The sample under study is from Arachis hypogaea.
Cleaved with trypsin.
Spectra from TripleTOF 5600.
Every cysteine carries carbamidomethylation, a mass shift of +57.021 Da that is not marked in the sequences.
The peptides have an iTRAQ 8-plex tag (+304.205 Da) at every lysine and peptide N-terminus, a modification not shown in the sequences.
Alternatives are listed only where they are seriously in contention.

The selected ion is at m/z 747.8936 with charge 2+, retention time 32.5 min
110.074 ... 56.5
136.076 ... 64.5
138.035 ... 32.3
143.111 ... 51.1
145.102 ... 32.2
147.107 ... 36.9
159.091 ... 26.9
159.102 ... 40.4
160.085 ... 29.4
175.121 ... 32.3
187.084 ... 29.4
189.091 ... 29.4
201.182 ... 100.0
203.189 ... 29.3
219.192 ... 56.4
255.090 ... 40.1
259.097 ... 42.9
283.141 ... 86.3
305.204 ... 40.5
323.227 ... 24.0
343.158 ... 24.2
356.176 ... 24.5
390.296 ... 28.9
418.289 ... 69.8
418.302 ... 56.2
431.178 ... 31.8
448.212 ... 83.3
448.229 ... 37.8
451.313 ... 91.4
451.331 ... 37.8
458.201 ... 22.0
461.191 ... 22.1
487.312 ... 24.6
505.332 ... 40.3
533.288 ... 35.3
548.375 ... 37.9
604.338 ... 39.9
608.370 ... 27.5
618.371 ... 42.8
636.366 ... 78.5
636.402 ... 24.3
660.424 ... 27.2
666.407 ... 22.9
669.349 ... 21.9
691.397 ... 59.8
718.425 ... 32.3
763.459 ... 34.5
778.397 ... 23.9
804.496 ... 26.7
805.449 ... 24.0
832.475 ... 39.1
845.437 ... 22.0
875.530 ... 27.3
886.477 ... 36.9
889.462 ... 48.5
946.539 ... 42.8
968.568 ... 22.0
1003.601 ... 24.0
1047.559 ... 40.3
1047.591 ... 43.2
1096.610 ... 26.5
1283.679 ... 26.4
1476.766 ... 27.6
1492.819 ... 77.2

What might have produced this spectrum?
1. ISMPVNTPGQF [99%]

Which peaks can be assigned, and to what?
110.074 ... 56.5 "?"
136.076 ... 64.5 "?"
138.035 ... 32.3 "?"
143.111 ... 51.1 "?"
145.102 ... 32.2 "?"
147.107 ... 36.9 "?"
159.091 ... 26.9 "?"
159.102 ... 40.4 "?"
160.085 ... 29.4 "?"
175.121 ... 32.3 "?"
187.084 ... 29.4 "?"
189.091 ... 29.4 "?"
201.182 ... 100.0 "?"
203.189 ... 29.3 "?"
219.192 ... 56.4 "?"
255.090 ... 40.1 "?"
259.097 ... 42.9 "?"
283.141 ... 86.3 "?"
305.204 ... 40.5 "?"
323.227 ... 24.0 "?"
343.158 ... 24.2 "?"
356.176 ... 24.5 "?"
390.296 ... 28.9 "a(1)"
418.289 ... 69.8 "?"
418.302 ... 56.2 "b(1)"
431.178 ... 31.8 "?"
448.212 ... 83.3 "y(4)"
448.229 ... 37.8 "?"
451.313 ... 91.4 "?"
451.331 ... 37.8 "?"
458.201 ... 22.0 "?"
461.191 ... 22.1 "?"
487.312 ... 24.6 "b(2)-H2O"
505.332 ... 40.3 "b(2)"
533.288 ... 35.3 "?"
548.375 ... 37.9 "?"
604.338 ... 39.9 "?"
608.370 ... 27.5 "a(3)"
618.371 ... 42.8 "b(3)-H2O"
636.366 ... 78.5 "b(3)"
636.402 ... 24.3 "?"
660.424 ... 27.2 "?"
666.407 ... 22.9 "?"
669.349 ... 21.9 "?"
691.397 ... 59.8 "?"
718.425 ... 32.3 "?"
763.459 ... 34.5 "?"
778.397 ... 23.9 "?"
804.496 ... 26.7 "a(5)"
805.449 ... 24.0 "?"
832.475 ... 39.1 "b(5)"
845.437 ... 22.0 "?"
875.530 ... 27.3 "?"
886.477 ... 36.9 "?"
889.462 ... 48.5 "?"
946.539 ... 42.8 "b(6)"
968.568 ... 22.0 "?"
1003.601 ... 24.0 "?"
1047.559 ... 40.3 "?"
1047.591 ... 43.2 "b(7)"
1096.610 ... 26.5 "?"
1283.679 ... 26.4 "?"
1476.766 ... 27.6 "?"
1492.819 ... 77.2 "?"

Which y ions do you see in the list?
y4.

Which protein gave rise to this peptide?
Allergen Ara h 1, clone P17 (P43237), residues 282 to 292 (other genes whose proteins hold it: 4).

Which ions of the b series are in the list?
b1, b2, b3, b5, b6 and b7.